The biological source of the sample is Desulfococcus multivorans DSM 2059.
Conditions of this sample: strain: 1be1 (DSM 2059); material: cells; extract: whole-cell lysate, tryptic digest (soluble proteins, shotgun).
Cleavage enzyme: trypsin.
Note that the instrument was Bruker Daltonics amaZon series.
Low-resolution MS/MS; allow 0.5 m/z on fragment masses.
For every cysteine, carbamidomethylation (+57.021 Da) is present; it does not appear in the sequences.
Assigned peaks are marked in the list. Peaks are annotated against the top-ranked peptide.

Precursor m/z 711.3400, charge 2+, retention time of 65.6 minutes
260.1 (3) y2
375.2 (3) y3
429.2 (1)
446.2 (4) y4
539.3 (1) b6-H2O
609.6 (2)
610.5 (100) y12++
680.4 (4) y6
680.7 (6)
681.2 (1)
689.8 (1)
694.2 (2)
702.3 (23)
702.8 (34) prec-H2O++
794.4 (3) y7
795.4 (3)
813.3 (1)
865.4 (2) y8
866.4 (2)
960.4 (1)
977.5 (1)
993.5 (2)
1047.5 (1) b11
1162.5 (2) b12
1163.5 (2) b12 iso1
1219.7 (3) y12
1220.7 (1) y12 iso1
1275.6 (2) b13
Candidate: TTPEGAANAYADLK, very high, 99%
Chemical formula: C61H96N16O23; Calculated monoisotopic mass: 1420.6834 Da; Explained intensity: 78%; Cleavages seen: 8 of 13; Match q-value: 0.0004; Protein: Adenylylsulfate reductase, beta subunit (dsmv_0619, S7UPH6); Protein positions: 106-119; Neutral mass: 1420.665 Da